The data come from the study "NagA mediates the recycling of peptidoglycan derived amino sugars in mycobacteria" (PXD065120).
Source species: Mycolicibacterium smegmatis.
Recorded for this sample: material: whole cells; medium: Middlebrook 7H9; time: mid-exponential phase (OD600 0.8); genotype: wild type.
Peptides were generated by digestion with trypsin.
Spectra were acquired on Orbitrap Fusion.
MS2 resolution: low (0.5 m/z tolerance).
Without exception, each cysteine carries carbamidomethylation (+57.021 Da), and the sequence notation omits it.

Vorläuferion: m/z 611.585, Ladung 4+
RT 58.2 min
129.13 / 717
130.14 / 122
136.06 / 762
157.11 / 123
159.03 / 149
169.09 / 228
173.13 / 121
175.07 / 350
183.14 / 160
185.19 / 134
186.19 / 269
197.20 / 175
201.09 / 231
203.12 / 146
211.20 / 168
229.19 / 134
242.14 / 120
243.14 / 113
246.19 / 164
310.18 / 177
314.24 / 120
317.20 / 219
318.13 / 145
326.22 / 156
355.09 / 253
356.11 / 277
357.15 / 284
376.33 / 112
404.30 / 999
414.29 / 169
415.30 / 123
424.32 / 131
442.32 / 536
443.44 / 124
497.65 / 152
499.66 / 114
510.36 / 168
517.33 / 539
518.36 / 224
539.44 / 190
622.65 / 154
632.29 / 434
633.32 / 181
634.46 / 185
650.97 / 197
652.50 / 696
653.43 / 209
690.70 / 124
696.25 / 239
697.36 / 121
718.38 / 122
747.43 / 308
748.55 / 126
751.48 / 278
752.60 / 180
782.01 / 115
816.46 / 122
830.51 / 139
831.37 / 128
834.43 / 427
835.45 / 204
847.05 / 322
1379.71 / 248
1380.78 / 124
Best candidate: KLTVPLVAGGKPVEGYSDDLSAAR
Posterior probability: 99%
Mods: none; Formula: C108H179N29O35; Bond coverage: 14 of 23; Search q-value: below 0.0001; Measured neutral mass: 2442.311 Da; Residues the ladder does not order: K1-L2, T3-V4, A8-K11, P12-Y16
Ion assignments: 136.06: imm(Y), 157.11: y1-H2O, 175.07: y1, 229.19: y2-NH3, 242.14: b2, 246.19: y2, 317.20: y3, 326.22: b3-NH3, 376.33: b7++, 404.30: y4, 414.29: a4, 424.32: b4-H2O, 442.32: b4, 443.44: b4 iso1, 517.33: y5, 518.36: y5 iso1, 539.44: b5, 632.29: y6, 633.32: y6 iso1, 634.46: b6-H2O, 652.50: b6, 653.43: b6 iso1, 690.70: y13++, 747.43: y7, 748.55: y7 iso1, 751.48: b7, 816.46: y8-H2O, 834.43: y8, 835.45: y8 iso1, 847.05: y17++, 1379.71: y13, 1380.78: y13 iso1